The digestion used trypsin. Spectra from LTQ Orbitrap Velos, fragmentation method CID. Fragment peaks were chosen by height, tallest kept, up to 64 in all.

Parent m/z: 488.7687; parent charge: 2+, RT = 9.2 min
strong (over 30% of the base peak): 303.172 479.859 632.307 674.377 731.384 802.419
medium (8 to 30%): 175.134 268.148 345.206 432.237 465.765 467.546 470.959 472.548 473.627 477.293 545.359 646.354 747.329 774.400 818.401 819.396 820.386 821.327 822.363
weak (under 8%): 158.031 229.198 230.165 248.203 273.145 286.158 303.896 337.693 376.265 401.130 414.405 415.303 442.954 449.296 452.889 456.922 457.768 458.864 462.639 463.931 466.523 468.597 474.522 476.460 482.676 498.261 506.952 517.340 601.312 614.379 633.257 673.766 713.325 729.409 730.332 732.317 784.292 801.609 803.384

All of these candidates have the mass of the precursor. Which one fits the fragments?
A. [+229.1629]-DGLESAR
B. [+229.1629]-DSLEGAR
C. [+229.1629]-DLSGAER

(B)
The number of matched b and y ions is 3 for A, 7 for B and 2 for C.

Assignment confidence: 98%
Annotated peaks:
674.377 b4
303.172 y3
802.419 b6
731.384 b5
345.206 b1
432.237 b2
286.158 y3-17
517.340 a3
273.145 y5(2+)